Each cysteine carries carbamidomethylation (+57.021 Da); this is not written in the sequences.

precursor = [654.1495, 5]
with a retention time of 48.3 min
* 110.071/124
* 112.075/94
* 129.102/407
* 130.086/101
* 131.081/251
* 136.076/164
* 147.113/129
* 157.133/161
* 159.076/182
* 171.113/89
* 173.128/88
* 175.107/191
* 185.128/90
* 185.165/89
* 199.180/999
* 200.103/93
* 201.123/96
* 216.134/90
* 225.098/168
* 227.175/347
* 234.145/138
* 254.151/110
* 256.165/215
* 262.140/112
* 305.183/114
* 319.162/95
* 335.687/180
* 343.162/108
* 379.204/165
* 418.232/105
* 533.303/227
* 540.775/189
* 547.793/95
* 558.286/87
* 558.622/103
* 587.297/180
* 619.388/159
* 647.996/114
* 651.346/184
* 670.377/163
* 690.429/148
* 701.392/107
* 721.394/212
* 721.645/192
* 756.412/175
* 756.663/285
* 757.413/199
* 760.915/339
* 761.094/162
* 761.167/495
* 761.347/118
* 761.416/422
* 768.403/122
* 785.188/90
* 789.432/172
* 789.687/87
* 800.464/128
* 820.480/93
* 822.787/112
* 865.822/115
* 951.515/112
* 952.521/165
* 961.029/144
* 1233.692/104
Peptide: ILSATTSKVSSTGLSLKKEEEEEEASKVASK, 60%; else something else, 40%
Neutral mass: 3265.711 Da
Ions assigned: 129.10 = y1-H2O; 130.09 = y1-NH3; 147.11 = y1; 199.18 = a2; 216.13 = y2-H2O; 227.18 = b2; 234.15 = y2; 305.18 = y3; 619.39 = y6; 1233.69 = b13

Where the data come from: Source species: Homo sapiens. Experimental condition: clinical group: histologically normal; time: adult; material: frontal cortex; extract: basic reversed-phase peptide fractionation; method: basic reversed-phase fractionation, LTQ Orbitrap Elite; fraction: 13. The digestion used trypsin. Frag. method: HCD.